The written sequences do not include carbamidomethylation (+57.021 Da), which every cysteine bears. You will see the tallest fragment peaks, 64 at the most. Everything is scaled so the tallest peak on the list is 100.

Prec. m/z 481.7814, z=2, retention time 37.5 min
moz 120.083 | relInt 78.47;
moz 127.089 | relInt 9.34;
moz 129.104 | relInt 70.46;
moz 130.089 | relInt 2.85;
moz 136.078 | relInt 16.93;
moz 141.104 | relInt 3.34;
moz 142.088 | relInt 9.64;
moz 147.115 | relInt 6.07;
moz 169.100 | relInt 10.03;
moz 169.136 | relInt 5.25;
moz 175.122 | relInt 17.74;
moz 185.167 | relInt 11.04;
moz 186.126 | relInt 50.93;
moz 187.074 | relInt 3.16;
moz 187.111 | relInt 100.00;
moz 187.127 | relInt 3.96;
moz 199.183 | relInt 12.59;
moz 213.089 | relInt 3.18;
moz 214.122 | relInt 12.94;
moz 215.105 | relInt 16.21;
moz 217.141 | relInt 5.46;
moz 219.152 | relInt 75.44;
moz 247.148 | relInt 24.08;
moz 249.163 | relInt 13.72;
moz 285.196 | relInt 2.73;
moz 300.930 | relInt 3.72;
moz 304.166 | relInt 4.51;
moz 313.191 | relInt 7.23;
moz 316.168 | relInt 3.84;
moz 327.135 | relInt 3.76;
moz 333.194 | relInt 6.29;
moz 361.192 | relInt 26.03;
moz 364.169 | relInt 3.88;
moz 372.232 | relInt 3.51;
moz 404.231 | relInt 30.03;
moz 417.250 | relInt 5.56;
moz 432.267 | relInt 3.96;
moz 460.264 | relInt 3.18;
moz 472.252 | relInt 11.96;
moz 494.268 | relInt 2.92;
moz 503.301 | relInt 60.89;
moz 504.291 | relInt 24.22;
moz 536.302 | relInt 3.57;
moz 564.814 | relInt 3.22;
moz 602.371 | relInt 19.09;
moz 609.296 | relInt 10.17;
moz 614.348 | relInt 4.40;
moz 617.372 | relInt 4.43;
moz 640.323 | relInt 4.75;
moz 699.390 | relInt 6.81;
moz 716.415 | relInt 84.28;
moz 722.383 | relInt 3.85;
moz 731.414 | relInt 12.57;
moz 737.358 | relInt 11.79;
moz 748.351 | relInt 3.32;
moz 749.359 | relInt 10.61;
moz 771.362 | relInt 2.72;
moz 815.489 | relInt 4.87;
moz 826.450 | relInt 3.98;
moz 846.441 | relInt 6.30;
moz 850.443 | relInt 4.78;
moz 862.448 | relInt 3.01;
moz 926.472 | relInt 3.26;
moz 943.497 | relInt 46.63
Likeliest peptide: FVNVVATGR [very strong]
PTMs: none
Formula: C43H71N13O12
Calculated mass: 961.5345 Da
Precursor mass error: +14.3 ppm
Cleavages seen: 8 of 8
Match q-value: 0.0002
Measured neutral mass: 961.548 Da
Ions assigned: 175.122 (y1), 333.194 (y3), 404.231 (y4), 503.301 (y5), 602.371 (y6), 716.415 (y7), 815.489 (y8), 247.148 (b2), 361.192 (b3), 460.264 (b4), 731.414 (b7), 316.168 (y3-17), 699.390 (y7-17), 219.152 (a2), 432.267 (a4), 186.126 (int. VN-28), 214.122 (int. VN), 313.191 (int. VNV), 120.083 (imm. F)
Probable second peptide in the scan: DVVGKPDNLSIER (3+, m/z 481.27): 215.105 (b2), 304.166 (y2), 417.250 (y3), 617.372 (y5), 846.441 (y7), 943.497 (y8)

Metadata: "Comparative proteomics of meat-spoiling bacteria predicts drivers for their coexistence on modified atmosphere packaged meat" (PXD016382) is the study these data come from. Experimental condition: material: bacterial cells; medium: meat simulation medium; time: exponential growth phase. Protease: trypsin. Recorded with HCD fragmentation (instrument: Q Exactive HF-X).